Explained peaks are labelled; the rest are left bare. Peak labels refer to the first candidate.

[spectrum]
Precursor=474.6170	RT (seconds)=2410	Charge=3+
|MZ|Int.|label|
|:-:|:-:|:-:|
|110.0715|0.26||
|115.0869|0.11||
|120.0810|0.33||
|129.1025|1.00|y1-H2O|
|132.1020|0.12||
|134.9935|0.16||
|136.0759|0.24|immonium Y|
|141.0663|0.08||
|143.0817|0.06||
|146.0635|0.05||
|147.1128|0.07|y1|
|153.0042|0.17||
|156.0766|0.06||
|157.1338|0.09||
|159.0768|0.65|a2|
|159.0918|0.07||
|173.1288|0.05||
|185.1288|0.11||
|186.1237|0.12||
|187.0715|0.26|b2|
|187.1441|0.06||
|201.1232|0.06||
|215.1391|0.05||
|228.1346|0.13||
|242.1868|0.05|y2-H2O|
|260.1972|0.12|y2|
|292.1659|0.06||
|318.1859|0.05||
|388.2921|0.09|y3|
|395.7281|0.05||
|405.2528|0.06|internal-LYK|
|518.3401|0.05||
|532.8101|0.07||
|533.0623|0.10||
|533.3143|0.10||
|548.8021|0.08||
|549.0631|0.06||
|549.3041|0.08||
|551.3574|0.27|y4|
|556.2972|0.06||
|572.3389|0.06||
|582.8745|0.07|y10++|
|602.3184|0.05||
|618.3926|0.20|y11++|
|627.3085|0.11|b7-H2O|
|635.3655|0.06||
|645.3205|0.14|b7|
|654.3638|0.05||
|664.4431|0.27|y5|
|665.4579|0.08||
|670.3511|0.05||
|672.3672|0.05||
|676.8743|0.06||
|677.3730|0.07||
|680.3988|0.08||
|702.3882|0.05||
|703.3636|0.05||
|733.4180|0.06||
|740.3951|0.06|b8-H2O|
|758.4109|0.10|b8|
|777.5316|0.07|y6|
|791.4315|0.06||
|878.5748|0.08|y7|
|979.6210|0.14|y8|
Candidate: DAAGKTTILYKLK (almost certain)
Modifications: none | Elemental formula: C65H112N16O19 | Monoisotopic mass: 1420.8290 Da | Precursor error: +0.1 ppm | Intensity explained: 52% | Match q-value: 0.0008 | Measured neutral mass: 1420.829 Da

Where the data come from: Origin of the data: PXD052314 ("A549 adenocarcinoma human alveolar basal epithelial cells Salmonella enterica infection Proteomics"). Species listed for the study: Escherichia coli and Homo sapiens. Recorded for this sample: strain: A549; material: cells. Enzyme field: none; sample not digested. Instrument used: Orbitrap Exploris 480. Fragmentation used: HCD.